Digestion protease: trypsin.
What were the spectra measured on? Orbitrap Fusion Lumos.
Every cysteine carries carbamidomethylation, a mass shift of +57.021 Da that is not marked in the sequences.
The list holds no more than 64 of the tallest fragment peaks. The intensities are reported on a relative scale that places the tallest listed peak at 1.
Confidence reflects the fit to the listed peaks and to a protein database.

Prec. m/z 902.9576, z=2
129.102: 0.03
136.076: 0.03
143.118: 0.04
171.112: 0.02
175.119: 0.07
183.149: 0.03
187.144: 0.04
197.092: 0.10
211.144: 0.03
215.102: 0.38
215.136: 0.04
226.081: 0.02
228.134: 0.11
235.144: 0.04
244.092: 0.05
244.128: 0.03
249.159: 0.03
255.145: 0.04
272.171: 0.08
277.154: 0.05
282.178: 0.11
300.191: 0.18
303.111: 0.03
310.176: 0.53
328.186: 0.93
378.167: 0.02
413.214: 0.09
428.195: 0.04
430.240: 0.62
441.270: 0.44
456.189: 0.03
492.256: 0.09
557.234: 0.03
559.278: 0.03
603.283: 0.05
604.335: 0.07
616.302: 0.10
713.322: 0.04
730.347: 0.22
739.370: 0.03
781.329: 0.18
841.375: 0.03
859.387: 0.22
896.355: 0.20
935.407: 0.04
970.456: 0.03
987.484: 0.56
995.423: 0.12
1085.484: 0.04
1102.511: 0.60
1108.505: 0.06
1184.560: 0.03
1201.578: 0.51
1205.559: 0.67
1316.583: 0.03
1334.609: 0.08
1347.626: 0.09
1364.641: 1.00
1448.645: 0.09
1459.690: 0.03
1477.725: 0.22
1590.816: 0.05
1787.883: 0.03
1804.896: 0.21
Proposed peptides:
1. [Acetyl]-ATLIYVDKENGEPGTR [confident]
Mods: acetylation on the N-terminus
Elemental formula: C78H125N21O28
Theoretical neutral mass: 1803.9003 Da
Backbone bonds with an ion: 12 of 15
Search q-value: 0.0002
Precursor neutral mass: 1803.901 Da
Order not shown by the fragments: A1-T2, P13-T15
Labelled peaks:
* 1364.641 = y12
* 328.186 = b3
* 430.240 = y4
* 1102.511 = y10
* 987.484 = y9
* 310.176 = b3-H2O
* 1201.578 = y11
* 441.270 = b4
* 215.102 = b2
* 859.387 = y8
* 730.347 = y7
* 1477.725 = y13
* 1804.896 = precursor
* 300.191 = a3
* 197.092 = b2-H2O
* 616.302 = y6
* 413.214 = y4-NH3
* 1347.626 = y12-NH3
* 604.335 = b5
* 175.119 = y1
* 1590.816 = y14
* 277.154 = IY internal
* 244.092 = EN internal
* 713.322 = y7-NH3
* 1085.484 = y10-NH3
* 136.076 = imm. Y
* 970.456 = y9-NH3
* 739.370 = y13++
* 841.375 = y8-H2O
* 244.128 = DK internal
* 249.159 = IY-CO internal
* 559.278 = y5
* 1184.560 = y11-NH3
* 378.167 = YVD internal
* 226.081 = EN-H2O internal